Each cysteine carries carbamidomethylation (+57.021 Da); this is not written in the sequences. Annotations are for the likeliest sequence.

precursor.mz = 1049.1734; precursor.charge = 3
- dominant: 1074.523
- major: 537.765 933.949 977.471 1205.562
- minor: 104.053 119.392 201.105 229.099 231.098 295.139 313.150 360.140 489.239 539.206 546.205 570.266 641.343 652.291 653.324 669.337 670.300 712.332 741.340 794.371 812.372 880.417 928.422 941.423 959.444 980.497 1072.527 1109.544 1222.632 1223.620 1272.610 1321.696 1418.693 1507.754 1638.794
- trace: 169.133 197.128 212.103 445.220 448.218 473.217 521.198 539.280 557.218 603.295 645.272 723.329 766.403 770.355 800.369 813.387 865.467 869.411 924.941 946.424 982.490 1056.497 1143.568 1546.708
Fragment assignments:
y3 +WDK 448.22
y5 +TY 712.33
y7 +PA 880.42
y8 +P 977.47
y8^2 489.24
y9 +P 1074.52
y9^2 537.77
y10 +M 1205.56
b5 557.22
b6 +I 670.30
b7 +A 741.34
b8 +A 812.37
b9 +F 959.44
b10 +I 1072.53
b11 +A 1143.57
b12 +E 1272.61
b5-18 539.21
b6-18 652.29
b7-18 723.33
b8-18 794.37
b16-18 1638.79
int. PV-28 169.13
int. PV 197.13
int. MP-28 201.11
int. PN 212.10
int. MP 229.10
int. PNT-18 295.14
int. PNT 313.15
immonium M 104.05
Top hit: EDPNTIAAFIAEPVMGAGGVMPPPATYWDK
Match probability: 99%
PTMs: none
Molecular formula: C143H213N33O43S2
Monoisotopic mass: 3144.4936 Da
Observed mass: 3144.498 Da
Order taken from the database: E1-T5, P13-V20, P24-A25, T26-Y27, W28-K30

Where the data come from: The sample originates from Marchantia polymorpha. Recorded for this sample: run type: fraction series; material: thallus with rhizoids; pooled conditions: Tak-1, Tak-2, Mpfer-1, Mpmri-1; extract: strong cation exchange fractionation; fraction: SCX fraction 7. Digestion protease: trypsin. Mass spectrometer Q Exactive Plus, fragmentation HCD.